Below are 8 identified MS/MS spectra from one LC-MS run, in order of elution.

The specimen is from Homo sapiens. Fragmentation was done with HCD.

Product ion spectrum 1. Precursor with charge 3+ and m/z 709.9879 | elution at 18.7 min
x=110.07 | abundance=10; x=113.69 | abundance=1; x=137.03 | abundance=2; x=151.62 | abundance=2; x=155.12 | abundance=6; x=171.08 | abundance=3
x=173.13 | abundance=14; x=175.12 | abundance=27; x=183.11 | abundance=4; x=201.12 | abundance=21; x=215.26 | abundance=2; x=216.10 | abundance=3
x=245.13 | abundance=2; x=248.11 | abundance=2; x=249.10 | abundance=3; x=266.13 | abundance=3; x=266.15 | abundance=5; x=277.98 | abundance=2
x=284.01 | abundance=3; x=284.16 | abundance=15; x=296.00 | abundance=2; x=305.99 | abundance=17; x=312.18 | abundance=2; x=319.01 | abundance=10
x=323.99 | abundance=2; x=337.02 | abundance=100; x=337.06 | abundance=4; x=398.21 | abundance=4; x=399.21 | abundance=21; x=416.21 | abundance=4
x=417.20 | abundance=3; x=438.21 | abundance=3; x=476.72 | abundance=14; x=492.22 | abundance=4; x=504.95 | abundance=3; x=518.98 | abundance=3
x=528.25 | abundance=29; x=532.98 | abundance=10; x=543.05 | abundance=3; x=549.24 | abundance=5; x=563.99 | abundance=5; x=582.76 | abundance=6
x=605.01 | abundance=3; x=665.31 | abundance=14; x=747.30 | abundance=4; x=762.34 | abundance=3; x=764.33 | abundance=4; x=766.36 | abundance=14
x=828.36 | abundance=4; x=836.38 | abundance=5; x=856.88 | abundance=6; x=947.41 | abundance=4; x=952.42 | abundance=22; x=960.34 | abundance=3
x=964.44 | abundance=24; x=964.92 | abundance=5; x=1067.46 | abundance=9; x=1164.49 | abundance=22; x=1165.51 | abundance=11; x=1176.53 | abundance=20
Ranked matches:
  ISTNGPEHQPN(+0.98)GETHESHR 0.99
Cleavages seen: 13 of 18 | Observed mass: 2126.942 Da | Residues whose order the peaks leave open: I1-S2, T3-N4, P6-H8, G12-E13
Fragment ions:
x=110.07 | abundance=10 | label=imm(H); x=113.69 | abundance=1 | label=n/a; x=137.03 | abundance=2 | label=n/a; x=151.62 | abundance=2 | label=n/a; x=155.12 | abundance=6 | label=n/a; x=171.08 | abundance=3 | label=n/a
x=173.13 | abundance=14 | label=a2+; x=175.12 | abundance=27 | label=y1+; x=183.11 | abundance=4 | label=b2-H2O+; x=201.12 | abundance=21 | label=b2+; x=215.26 | abundance=2 | label=n/a; x=216.10 | abundance=3 | label=int(TN)
x=245.13 | abundance=2 | label=n/a; x=248.11 | abundance=2 | label=n/a; x=249.10 | abundance=3 | label=n/a; x=266.13 | abundance=3 | label=int(HQ); x=266.15 | abundance=5 | label=n/a; x=277.98 | abundance=2 | label=n/a
x=284.01 | abundance=3 | label=n/a; x=284.16 | abundance=15 | label=b3-H2O+; x=296.00 | abundance=2 | label=n/a; x=305.99 | abundance=17 | label=n/a; x=312.18 | abundance=2 | label=y2+; x=319.01 | abundance=10 | label=n/a
x=323.99 | abundance=2 | label=n/a; x=337.02 | abundance=100 | label=n/a; x=337.06 | abundance=4 | label=n/a; x=398.21 | abundance=4 | label=b4-H2O+; x=399.21 | abundance=21 | label=y3+; x=416.21 | abundance=4 | label=b4+
x=417.20 | abundance=3 | label=n/a; x=438.21 | abundance=3 | label=n/a; x=476.72 | abundance=14 | label=y8++; x=492.22 | abundance=4 | label=int(PEHQ); x=504.95 | abundance=3 | label=n/a; x=518.98 | abundance=3 | label=n/a
x=528.25 | abundance=29 | label=y4+; x=532.98 | abundance=10 | label=n/a; x=543.05 | abundance=3 | label=n/a; x=549.24 | abundance=5 | label=n/a; x=563.99 | abundance=5 | label=n/a; x=582.76 | abundance=6 | label=y10++
x=605.01 | abundance=3 | label=n/a; x=665.31 | abundance=14 | label=y5+; x=747.30 | abundance=4 | label=n/a; x=762.34 | abundance=3 | label=n/a; x=764.33 | abundance=4 | label=n/a; x=766.36 | abundance=14 | label=y6+
x=828.36 | abundance=4 | label=y14++; x=836.38 | abundance=5 | label=b8+; x=856.88 | abundance=6 | label=y15++; x=947.41 | abundance=4 | label=b9-NH3+; x=952.42 | abundance=22 | label=y8+; x=960.34 | abundance=3 | label=n/a
x=964.44 | abundance=24 | label=b9+; x=964.92 | abundance=5 | label=n/a; x=1067.46 | abundance=9 | label=y9+; x=1164.49 | abundance=22 | label=y10+; x=1165.51 | abundance=11 | label=n/a; x=1176.53 | abundance=20 | label=b11+

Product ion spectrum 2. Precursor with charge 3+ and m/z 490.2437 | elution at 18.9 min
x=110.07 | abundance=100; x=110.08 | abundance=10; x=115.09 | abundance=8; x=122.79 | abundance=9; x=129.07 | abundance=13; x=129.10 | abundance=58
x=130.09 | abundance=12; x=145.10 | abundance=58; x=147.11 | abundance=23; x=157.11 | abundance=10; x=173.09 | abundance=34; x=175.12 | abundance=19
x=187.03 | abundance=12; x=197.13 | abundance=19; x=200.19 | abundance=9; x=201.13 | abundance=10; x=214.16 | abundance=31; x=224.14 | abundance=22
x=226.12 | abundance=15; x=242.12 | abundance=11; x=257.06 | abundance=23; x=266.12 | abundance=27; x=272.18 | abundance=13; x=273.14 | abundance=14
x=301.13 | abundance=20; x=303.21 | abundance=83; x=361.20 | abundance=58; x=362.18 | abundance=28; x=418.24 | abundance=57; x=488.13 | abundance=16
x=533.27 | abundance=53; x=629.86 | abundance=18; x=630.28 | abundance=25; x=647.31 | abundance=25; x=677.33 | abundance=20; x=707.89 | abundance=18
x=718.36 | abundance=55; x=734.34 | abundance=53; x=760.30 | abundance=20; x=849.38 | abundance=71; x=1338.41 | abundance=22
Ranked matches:
  QLHQIN(+0.98)SNDDRK 0.98
Cleavages seen: 7 of 11 | Observed mass: 1467.709 Da | Residues whose order the peaks leave open: Q1-I5
Fragment ions:
x=110.07 | abundance=100 | label=imm(H); x=110.08 | abundance=10 | label=n/a; x=115.09 | abundance=8 | label=n/a; x=122.79 | abundance=9 | label=n/a; x=129.07 | abundance=13 | label=n/a; x=129.10 | abundance=58 | label=y1-H2O+
x=130.09 | abundance=12 | label=y1-NH3+; x=145.10 | abundance=58 | label=n/a; x=147.11 | abundance=23 | label=y1+; x=157.11 | abundance=10 | label=n/a; x=173.09 | abundance=34 | label=n/a; x=175.12 | abundance=19 | label=n/a
x=187.03 | abundance=12 | label=n/a; x=197.13 | abundance=19 | label=n/a; x=200.19 | abundance=9 | label=n/a; x=201.13 | abundance=10 | label=n/a; x=214.16 | abundance=31 | label=a2+; x=224.14 | abundance=22 | label=b2-H2O+
x=226.12 | abundance=15 | label=n/a; x=242.12 | abundance=11 | label=n/a; x=257.06 | abundance=23 | label=n/a; x=266.12 | abundance=27 | label=int(HQ); x=272.18 | abundance=13 | label=n/a; x=273.14 | abundance=14 | label=n/a
x=301.13 | abundance=20 | label=n/a; x=303.21 | abundance=83 | label=y2+; x=361.20 | abundance=58 | label=b3-H2O+; x=362.18 | abundance=28 | label=b3-NH3+; x=418.24 | abundance=57 | label=y3+; x=488.13 | abundance=16 | label=n/a
x=533.27 | abundance=53 | label=y4+; x=629.86 | abundance=18 | label=n/a; x=630.28 | abundance=25 | label=y5-NH3+; x=647.31 | abundance=25 | label=y5+; x=677.33 | abundance=20 | label=n/a; x=707.89 | abundance=18 | label=n/a
x=718.36 | abundance=55 | label=b6-NH3+; x=734.34 | abundance=53 | label=y6+; x=760.30 | abundance=20 | label=n/a; x=849.38 | abundance=71 | label=y7+; x=1338.41 | abundance=22 | label=n/a

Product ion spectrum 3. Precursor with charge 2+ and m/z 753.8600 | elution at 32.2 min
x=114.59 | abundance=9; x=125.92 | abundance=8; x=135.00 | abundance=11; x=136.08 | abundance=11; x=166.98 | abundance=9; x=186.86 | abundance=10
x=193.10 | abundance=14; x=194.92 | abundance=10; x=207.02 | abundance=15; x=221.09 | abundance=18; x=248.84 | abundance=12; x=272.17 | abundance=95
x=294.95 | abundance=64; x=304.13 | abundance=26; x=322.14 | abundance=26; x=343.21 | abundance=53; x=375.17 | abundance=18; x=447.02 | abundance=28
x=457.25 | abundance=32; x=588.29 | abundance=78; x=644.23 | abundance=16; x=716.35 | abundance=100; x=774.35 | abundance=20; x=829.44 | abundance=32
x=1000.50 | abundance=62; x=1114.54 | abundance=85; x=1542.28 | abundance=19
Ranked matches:
  GYTANGNIQMNAPR 0.99
Cleavages seen: 10 of 13 | Observed mass: 1505.705 Da | Residues whose order the peaks leave open: G1-Y2, G6-N7, P13-R14
Fragment ions:
x=114.59 | abundance=9 | label=n/a; x=125.92 | abundance=8 | label=n/a; x=135.00 | abundance=11 | label=n/a; x=136.08 | abundance=11 | label=imm(Y); x=166.98 | abundance=9 | label=n/a; x=186.86 | abundance=10 | label=n/a
x=193.10 | abundance=14 | label=a2+; x=194.92 | abundance=10 | label=n/a; x=207.02 | abundance=15 | label=n/a; x=221.09 | abundance=18 | label=b2+; x=248.84 | abundance=12 | label=n/a; x=272.17 | abundance=95 | label=y2+
x=294.95 | abundance=64 | label=n/a; x=304.13 | abundance=26 | label=b3-H2O+; x=322.14 | abundance=26 | label=b3+; x=343.21 | abundance=53 | label=y3+; x=375.17 | abundance=18 | label=b4-H2O+; x=447.02 | abundance=28 | label=n/a
x=457.25 | abundance=32 | label=y4+; x=588.29 | abundance=78 | label=y5+; x=644.23 | abundance=16 | label=n/a; x=716.35 | abundance=100 | label=y6+; x=774.35 | abundance=20 | label=b8-NH3+; x=829.44 | abundance=32 | label=y7+
x=1000.50 | abundance=62 | label=y9+; x=1114.54 | abundance=85 | label=y10+; x=1542.28 | abundance=19 | label=n/a

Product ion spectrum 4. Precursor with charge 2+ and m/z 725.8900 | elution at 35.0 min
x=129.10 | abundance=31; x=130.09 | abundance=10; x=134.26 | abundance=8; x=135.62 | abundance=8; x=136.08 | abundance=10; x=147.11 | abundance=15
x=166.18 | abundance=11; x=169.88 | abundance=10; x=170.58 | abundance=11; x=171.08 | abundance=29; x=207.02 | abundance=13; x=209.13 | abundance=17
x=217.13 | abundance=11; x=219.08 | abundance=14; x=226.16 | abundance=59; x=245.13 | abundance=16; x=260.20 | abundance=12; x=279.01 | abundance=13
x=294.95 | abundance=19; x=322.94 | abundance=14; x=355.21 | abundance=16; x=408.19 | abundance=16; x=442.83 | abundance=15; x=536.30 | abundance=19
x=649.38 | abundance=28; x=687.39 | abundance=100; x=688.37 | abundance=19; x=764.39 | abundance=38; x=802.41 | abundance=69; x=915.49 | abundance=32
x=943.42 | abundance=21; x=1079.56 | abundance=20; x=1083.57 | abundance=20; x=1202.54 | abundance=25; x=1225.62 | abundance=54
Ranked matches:
  KPFYIN(+0.98)GQNQIK 0.95
Cleavages seen: 6 of 11 | Observed mass: 1449.765 Da | Residues whose order the peaks leave open: K1-P2, F3-Y4, G7-Q10
Fragment ions:
x=129.10 | abundance=31 | label=y1-H2O+; x=130.09 | abundance=10 | label=y1-NH3+; x=134.26 | abundance=8 | label=n/a; x=135.62 | abundance=8 | label=n/a; x=136.08 | abundance=10 | label=imm(Y); x=147.11 | abundance=15 | label=y1+
x=166.18 | abundance=11 | label=n/a; x=169.88 | abundance=10 | label=n/a; x=170.58 | abundance=11 | label=n/a; x=171.08 | abundance=29 | label=n/a; x=207.02 | abundance=13 | label=n/a; x=209.13 | abundance=17 | label=b2-NH3+
x=217.13 | abundance=11 | label=int(PF-CO); x=219.08 | abundance=14 | label=n/a; x=226.16 | abundance=59 | label=b2+; x=245.13 | abundance=16 | label=int(PF); x=260.20 | abundance=12 | label=y2+; x=279.01 | abundance=13 | label=n/a
x=294.95 | abundance=19 | label=n/a; x=322.94 | abundance=14 | label=n/a; x=355.21 | abundance=16 | label=b3-H2O+; x=408.19 | abundance=16 | label=int(PFY); x=442.83 | abundance=15 | label=n/a; x=536.30 | abundance=19 | label=n/a
x=649.38 | abundance=28 | label=b5+; x=687.39 | abundance=100 | label=y6+; x=688.37 | abundance=19 | label=n/a; x=764.39 | abundance=38 | label=b6+; x=802.41 | abundance=69 | label=y7+; x=915.49 | abundance=32 | label=y8+
x=943.42 | abundance=21 | label=n/a; x=1079.56 | abundance=20 | label=n/a; x=1083.57 | abundance=20 | label=n/a; x=1202.54 | abundance=25 | label=n/a; x=1225.62 | abundance=54 | label=y10+

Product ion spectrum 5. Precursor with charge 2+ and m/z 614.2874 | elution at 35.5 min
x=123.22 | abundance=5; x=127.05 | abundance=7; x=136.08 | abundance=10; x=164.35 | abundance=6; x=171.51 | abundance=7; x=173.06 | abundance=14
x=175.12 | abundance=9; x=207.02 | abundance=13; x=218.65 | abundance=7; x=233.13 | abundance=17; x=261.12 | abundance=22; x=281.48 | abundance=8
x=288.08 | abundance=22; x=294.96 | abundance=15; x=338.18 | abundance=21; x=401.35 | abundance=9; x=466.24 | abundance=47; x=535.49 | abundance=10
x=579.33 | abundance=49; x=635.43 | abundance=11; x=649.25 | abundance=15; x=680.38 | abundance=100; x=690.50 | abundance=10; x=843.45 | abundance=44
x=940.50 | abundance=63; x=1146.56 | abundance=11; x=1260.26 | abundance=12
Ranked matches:
  GDDPYTLQYR 0.99
Cleavages seen: 8 of 9 | Observed mass: 1226.560 Da | Residues whose order the peaks leave open: G1-D2
Fragment ions:
x=123.22 | abundance=5 | label=n/a; x=127.05 | abundance=7 | label=n/a; x=136.08 | abundance=10 | label=imm(Y); x=164.35 | abundance=6 | label=n/a; x=171.51 | abundance=7 | label=n/a; x=173.06 | abundance=14 | label=b2+
x=175.12 | abundance=9 | label=y1+; x=207.02 | abundance=13 | label=n/a; x=218.65 | abundance=7 | label=n/a; x=233.13 | abundance=17 | label=int(PY-CO); x=261.12 | abundance=22 | label=int(PY); x=281.48 | abundance=8 | label=n/a
x=288.08 | abundance=22 | label=b3+; x=294.96 | abundance=15 | label=n/a; x=338.18 | abundance=21 | label=y2+; x=401.35 | abundance=9 | label=n/a; x=466.24 | abundance=47 | label=y3+; x=535.49 | abundance=10 | label=n/a
x=579.33 | abundance=49 | label=y4+; x=635.43 | abundance=11 | label=n/a; x=649.25 | abundance=15 | label=b6+; x=680.38 | abundance=100 | label=y5+; x=690.50 | abundance=10 | label=n/a; x=843.45 | abundance=44 | label=y6+
x=940.50 | abundance=63 | label=y7+; x=1146.56 | abundance=11 | label=n/a; x=1260.26 | abundance=12 | label=n/a

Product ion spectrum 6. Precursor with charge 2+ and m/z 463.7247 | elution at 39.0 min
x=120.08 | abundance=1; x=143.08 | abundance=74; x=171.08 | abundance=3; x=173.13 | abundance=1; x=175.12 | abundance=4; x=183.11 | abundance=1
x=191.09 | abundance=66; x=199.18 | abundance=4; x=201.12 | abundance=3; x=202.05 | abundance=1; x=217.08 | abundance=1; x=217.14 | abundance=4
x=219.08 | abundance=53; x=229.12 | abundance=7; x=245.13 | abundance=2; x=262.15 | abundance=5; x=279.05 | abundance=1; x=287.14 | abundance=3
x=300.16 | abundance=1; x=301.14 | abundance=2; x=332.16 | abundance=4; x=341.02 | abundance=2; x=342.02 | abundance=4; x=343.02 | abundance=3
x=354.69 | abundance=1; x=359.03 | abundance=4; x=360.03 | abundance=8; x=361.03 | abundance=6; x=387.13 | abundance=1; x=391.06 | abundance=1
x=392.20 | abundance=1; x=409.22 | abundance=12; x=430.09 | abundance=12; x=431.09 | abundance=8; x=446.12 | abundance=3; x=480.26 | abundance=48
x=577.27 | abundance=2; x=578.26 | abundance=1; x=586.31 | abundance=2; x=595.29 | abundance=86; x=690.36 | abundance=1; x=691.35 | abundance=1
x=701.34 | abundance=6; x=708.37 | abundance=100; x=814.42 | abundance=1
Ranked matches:
  SMIDAFSR 0.99
Cleavages seen: 6 of 7 | Observed mass: 925.435 Da | Residues whose order the peaks leave open: S1-M2
Fragment ions:
x=120.08 | abundance=1 | label=imm(F); x=143.08 | abundance=74 | label=n/a; x=171.08 | abundance=3 | label=n/a; x=173.13 | abundance=1 | label=n/a; x=175.12 | abundance=4 | label=y1+; x=183.11 | abundance=1 | label=n/a
x=191.09 | abundance=66 | label=a2+; x=199.18 | abundance=4 | label=n/a; x=201.12 | abundance=3 | label=int(ID-CO); x=202.05 | abundance=1 | label=n/a; x=217.08 | abundance=1 | label=n/a; x=217.14 | abundance=4 | label=n/a
x=219.08 | abundance=53 | label=b2+; x=229.12 | abundance=7 | label=int(ID); x=245.13 | abundance=2 | label=y2-NH3+; x=262.15 | abundance=5 | label=y2+; x=279.05 | abundance=1 | label=n/a; x=287.14 | abundance=3 | label=n/a
x=300.16 | abundance=1 | label=int(IDA); x=301.14 | abundance=2 | label=n/a; x=332.16 | abundance=4 | label=b3+; x=341.02 | abundance=2 | label=n/a; x=342.02 | abundance=4 | label=n/a; x=343.02 | abundance=3 | label=n/a
x=354.69 | abundance=1 | label=y6++; x=359.03 | abundance=4 | label=n/a; x=360.03 | abundance=8 | label=n/a; x=361.03 | abundance=6 | label=n/a; x=387.13 | abundance=1 | label=n/a; x=391.06 | abundance=1 | label=n/a
x=392.20 | abundance=1 | label=y3-NH3+; x=409.22 | abundance=12 | label=y3+; x=430.09 | abundance=12 | label=n/a; x=431.09 | abundance=8 | label=n/a; x=446.12 | abundance=3 | label=n/a; x=480.26 | abundance=48 | label=y4+
x=577.27 | abundance=2 | label=y5-H2O+; x=578.26 | abundance=1 | label=y5-NH3+; x=586.31 | abundance=2 | label=n/a; x=595.29 | abundance=86 | label=y5+; x=690.36 | abundance=1 | label=y6-H2O+; x=691.35 | abundance=1 | label=n/a
x=701.34 | abundance=6 | label=n/a; x=708.37 | abundance=100 | label=y6+; x=814.42 | abundance=1 | label=n/a

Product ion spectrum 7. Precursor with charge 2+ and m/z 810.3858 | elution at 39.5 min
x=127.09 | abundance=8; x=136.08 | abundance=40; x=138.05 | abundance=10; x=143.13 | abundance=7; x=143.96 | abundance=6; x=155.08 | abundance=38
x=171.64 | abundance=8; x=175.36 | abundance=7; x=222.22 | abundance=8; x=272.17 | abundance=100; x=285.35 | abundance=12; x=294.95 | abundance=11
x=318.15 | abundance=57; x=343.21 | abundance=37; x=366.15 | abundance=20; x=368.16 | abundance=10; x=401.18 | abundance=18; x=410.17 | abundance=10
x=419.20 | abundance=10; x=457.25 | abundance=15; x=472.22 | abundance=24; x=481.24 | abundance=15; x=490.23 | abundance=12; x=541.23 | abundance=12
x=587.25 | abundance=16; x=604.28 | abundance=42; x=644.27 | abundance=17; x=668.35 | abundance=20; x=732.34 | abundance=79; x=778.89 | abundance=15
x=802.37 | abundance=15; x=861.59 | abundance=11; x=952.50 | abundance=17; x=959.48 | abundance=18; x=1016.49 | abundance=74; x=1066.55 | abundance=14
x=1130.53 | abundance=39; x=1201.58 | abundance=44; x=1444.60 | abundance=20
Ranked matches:
  PGYTANGNIQM(+15.99)NAPR 0.99
Cleavages seen: 11 of 14 | Observed mass: 1618.757 Da | Residues whose order the peaks leave open: P1-G2, N8-I9, P14-R15
Fragment ions:
x=127.09 | abundance=8 | label=a2+; x=136.08 | abundance=40 | label=imm(Y); x=138.05 | abundance=10 | label=n/a; x=143.13 | abundance=7 | label=n/a; x=143.96 | abundance=6 | label=n/a; x=155.08 | abundance=38 | label=b2+
x=171.64 | abundance=8 | label=n/a; x=175.36 | abundance=7 | label=n/a; x=222.22 | abundance=8 | label=n/a; x=272.17 | abundance=100 | label=y2+; x=285.35 | abundance=12 | label=n/a; x=294.95 | abundance=11 | label=n/a
x=318.15 | abundance=57 | label=b3+; x=343.21 | abundance=37 | label=y3+; x=366.15 | abundance=20 | label=n/a; x=368.16 | abundance=10 | label=n/a; x=401.18 | abundance=18 | label=b4-H2O+; x=410.17 | abundance=10 | label=n/a
x=419.20 | abundance=10 | label=b4+; x=457.25 | abundance=15 | label=y4+; x=472.22 | abundance=24 | label=b5-H2O+; x=481.24 | abundance=15 | label=n/a; x=490.23 | abundance=12 | label=b5+; x=541.23 | abundance=12 | label=n/a
x=587.25 | abundance=16 | label=b6-NH3+; x=604.28 | abundance=42 | label=b6+; x=644.27 | abundance=17 | label=b7-NH3+; x=668.35 | abundance=20 | label=y6-CH4SO+; x=732.34 | abundance=79 | label=y6+; x=778.89 | abundance=15 | label=n/a
x=802.37 | abundance=15 | label=n/a; x=861.59 | abundance=11 | label=n/a; x=952.50 | abundance=17 | label=y9-CH4SO+; x=959.48 | abundance=18 | label=y8+; x=1016.49 | abundance=74 | label=b10+; x=1066.55 | abundance=14 | label=y10-CH4SO+
x=1130.53 | abundance=39 | label=y10+; x=1201.58 | abundance=44 | label=y11+; x=1444.60 | abundance=20 | label=n/a

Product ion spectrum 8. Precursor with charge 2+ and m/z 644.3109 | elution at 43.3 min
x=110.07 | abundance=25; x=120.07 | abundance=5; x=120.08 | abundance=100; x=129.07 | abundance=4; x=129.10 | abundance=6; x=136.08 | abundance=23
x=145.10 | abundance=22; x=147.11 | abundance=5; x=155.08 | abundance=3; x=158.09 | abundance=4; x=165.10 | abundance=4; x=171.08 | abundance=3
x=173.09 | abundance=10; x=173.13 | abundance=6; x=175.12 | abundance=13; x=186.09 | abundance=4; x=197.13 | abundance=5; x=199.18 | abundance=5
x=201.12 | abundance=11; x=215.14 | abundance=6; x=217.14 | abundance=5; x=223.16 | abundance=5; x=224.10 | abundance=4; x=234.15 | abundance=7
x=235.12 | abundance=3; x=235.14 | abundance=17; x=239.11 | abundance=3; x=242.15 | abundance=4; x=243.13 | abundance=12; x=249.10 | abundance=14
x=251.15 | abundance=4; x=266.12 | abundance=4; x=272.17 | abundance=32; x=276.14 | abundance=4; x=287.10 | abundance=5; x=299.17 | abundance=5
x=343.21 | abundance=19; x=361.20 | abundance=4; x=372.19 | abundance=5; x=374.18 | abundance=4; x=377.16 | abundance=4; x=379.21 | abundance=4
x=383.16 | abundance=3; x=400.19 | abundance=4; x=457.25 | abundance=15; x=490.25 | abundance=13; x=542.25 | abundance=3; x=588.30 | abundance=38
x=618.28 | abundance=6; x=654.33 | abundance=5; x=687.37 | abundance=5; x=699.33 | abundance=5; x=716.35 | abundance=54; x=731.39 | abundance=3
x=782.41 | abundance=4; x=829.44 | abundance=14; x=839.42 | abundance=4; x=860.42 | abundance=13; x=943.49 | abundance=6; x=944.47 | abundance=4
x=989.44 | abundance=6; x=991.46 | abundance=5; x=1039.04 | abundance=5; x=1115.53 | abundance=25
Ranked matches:
  TAN(+0.98)GNIQMNAPR 0.98
Cleavages seen: 9 of 11 | Observed mass: 1286.607 Da | Residues whose order the peaks leave open: T1-A2, N3-G4
Fragment ions:
x=110.07 | abundance=25 | label=n/a; x=120.07 | abundance=5 | label=n/a; x=120.08 | abundance=100 | label=n/a; x=129.07 | abundance=4 | label=n/a; x=129.10 | abundance=6 | label=n/a; x=136.08 | abundance=23 | label=n/a
x=145.10 | abundance=22 | label=a2+; x=147.11 | abundance=5 | label=n/a; x=155.08 | abundance=3 | label=b2-H2O+; x=158.09 | abundance=4 | label=y1-NH3+; x=165.10 | abundance=4 | label=n/a; x=171.08 | abundance=3 | label=n/a
x=173.09 | abundance=10 | label=b2+; x=173.13 | abundance=6 | label=n/a; x=175.12 | abundance=13 | label=y1+; x=186.09 | abundance=4 | label=n/a; x=197.13 | abundance=5 | label=n/a; x=199.18 | abundance=5 | label=n/a
x=201.12 | abundance=11 | label=n/a; x=215.14 | abundance=6 | label=n/a; x=217.14 | abundance=5 | label=n/a; x=223.16 | abundance=5 | label=n/a; x=224.10 | abundance=4 | label=n/a; x=234.15 | abundance=7 | label=n/a
x=235.12 | abundance=3 | label=n/a; x=235.14 | abundance=17 | label=n/a; x=239.11 | abundance=3 | label=n/a; x=242.15 | abundance=4 | label=n/a; x=243.13 | abundance=12 | label=n/a; x=249.10 | abundance=14 | label=n/a
x=251.15 | abundance=4 | label=n/a; x=266.12 | abundance=4 | label=n/a; x=272.17 | abundance=32 | label=y2+; x=276.14 | abundance=4 | label=n/a; x=287.10 | abundance=5 | label=int(N(+0.98)GN); x=299.17 | abundance=5 | label=n/a
x=343.21 | abundance=19 | label=y3+; x=361.20 | abundance=4 | label=n/a; x=372.19 | abundance=5 | label=n/a; x=374.18 | abundance=4 | label=n/a; x=377.16 | abundance=4 | label=n/a; x=379.21 | abundance=4 | label=n/a
x=383.16 | abundance=3 | label=n/a; x=400.19 | abundance=4 | label=int(N(+0.98)GNI); x=457.25 | abundance=15 | label=y4+; x=490.25 | abundance=13 | label=n/a; x=542.25 | abundance=3 | label=n/a; x=588.30 | abundance=38 | label=y5+
x=618.28 | abundance=6 | label=n/a; x=654.33 | abundance=5 | label=n/a; x=687.37 | abundance=5 | label=n/a; x=699.33 | abundance=5 | label=y6-NH3+; x=716.35 | abundance=54 | label=y6+; x=731.39 | abundance=3 | label=n/a
x=782.41 | abundance=4 | label=n/a; x=829.44 | abundance=14 | label=y7+; x=839.42 | abundance=4 | label=n/a; x=860.42 | abundance=13 | label=n/a; x=943.49 | abundance=6 | label=y8+; x=944.47 | abundance=4 | label=n/a
x=989.44 | abundance=6 | label=n/a; x=991.46 | abundance=5 | label=n/a; x=1039.04 | abundance=5 | label=n/a; x=1115.53 | abundance=25 | label=y10+